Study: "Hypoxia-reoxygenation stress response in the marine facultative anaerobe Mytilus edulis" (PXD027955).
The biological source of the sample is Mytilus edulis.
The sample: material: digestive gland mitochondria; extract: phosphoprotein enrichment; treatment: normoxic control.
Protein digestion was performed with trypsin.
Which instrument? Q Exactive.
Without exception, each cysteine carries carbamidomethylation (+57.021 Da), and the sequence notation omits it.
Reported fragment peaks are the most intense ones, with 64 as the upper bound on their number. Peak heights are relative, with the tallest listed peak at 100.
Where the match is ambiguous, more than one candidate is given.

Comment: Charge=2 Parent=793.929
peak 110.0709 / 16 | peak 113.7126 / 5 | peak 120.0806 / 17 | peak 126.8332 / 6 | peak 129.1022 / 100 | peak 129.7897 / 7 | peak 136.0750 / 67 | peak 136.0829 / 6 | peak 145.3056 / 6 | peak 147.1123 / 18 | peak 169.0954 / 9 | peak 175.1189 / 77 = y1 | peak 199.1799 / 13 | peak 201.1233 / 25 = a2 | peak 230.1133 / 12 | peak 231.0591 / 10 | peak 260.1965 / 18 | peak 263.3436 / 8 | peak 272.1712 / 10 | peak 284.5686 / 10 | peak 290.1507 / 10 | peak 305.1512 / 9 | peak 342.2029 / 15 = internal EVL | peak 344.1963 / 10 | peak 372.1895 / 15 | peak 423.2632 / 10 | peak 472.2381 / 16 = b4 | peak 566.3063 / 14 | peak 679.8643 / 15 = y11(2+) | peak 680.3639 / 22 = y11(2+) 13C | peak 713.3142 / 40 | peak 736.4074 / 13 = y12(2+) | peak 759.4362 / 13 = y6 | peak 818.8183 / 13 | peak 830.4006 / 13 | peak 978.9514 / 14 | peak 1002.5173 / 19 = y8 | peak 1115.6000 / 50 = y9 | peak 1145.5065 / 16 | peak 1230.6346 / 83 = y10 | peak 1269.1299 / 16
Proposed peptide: DIKDLNEEVLKDR [0.90]
Mods: none; Formula: C67H115N19O25; Theoretical neutral mass: 1585.8312 Da; Intensity explained: 40%; Backbone bonds with an ion: 7 of 12; Protein match: Large ribosomal subunit protein mL38 (MEDL_59263, A0A8S3UYT4); Position in protein: 340-352; Organism: Mytilus edulis